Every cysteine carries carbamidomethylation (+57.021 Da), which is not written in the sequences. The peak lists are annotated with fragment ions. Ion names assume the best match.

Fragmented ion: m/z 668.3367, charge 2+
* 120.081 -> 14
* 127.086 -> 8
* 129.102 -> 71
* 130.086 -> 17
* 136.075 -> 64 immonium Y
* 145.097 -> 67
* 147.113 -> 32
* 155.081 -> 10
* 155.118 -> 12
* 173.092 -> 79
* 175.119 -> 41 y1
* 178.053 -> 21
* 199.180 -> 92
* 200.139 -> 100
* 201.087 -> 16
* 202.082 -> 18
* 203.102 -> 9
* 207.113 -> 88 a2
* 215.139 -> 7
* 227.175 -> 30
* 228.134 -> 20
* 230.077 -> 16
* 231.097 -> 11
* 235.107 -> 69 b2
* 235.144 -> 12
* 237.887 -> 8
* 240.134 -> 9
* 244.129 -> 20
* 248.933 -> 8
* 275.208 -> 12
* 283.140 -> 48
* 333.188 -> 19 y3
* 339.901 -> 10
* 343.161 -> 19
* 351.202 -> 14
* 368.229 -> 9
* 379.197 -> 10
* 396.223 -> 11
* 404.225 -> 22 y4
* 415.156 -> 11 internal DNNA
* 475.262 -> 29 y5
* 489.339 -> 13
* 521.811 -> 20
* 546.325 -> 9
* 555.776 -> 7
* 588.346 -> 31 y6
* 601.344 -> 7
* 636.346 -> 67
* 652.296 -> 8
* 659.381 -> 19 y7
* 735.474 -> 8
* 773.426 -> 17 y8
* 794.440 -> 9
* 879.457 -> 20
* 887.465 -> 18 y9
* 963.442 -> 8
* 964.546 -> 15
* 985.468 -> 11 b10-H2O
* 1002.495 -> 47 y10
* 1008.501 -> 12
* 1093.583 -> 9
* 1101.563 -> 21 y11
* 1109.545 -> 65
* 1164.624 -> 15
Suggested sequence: AYVDNNALAAGTR
Confidence in the match: secure
Next best: nothing close
Modified residues: none
Monoisotopic mass: 1334.6579 Da
Precursor error: +0.7 ppm
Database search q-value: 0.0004
Order not fixed by the main ion series: A1-Y2, G11-T12
Probably mixed in: TAAENDFVTLKK/2 at m/z 668.86, with y1 147.113, b2 173.092, b3 244.129, y2 275.208, y4 489.339, y6 735.474, y8 964.546, y9 1093.583, y10 1164.624

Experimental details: Proteins were subjected to digestion with trypsin. Fragmentation by HCD; spectra measured on Orbitrap Fusion Lumos.